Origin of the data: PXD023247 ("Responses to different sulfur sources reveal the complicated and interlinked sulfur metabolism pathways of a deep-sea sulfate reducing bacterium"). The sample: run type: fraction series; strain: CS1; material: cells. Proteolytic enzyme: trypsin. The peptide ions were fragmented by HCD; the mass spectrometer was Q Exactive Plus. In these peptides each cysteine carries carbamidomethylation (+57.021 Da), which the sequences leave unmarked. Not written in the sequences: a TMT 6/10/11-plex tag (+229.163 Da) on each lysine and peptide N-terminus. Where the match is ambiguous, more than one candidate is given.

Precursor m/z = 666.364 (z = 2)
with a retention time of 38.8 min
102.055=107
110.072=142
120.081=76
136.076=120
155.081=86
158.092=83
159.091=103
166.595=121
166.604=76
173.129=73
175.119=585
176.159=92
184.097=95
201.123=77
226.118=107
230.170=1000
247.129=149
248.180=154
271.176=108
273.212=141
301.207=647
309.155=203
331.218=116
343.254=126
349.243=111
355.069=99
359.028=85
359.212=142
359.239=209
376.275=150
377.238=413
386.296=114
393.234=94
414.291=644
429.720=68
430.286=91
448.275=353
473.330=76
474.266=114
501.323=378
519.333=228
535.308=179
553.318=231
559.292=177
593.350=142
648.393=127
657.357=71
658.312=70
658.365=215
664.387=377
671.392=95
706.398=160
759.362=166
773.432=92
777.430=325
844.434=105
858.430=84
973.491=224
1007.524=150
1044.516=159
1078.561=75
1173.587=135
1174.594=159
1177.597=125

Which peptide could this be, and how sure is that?
EAEVWEALR
Assignment confidence: secure, 99%

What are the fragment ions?
- Imm-E, 102.055
- y1-NH3, 158.092
- Imm-W, 159.091
- y1, 175.119
- tag ion, 230.170
- y2-NH3, 271.176
- a1, 331.218
- b1, 359.212
- y3, 359.239
- b3, 559.292
- p-H2O(2+), 657.357
- b4, 658.365
- y6, 773.432
- b5, 844.434
- b6, 973.491
- b7, 1044.516

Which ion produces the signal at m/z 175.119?
The ion y1 accounts for m/z 175.119: the last residue (R), charge 1+.

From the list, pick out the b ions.
b1, b3, b4, b5, b6 and b7.

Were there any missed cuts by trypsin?
The peptide contains none.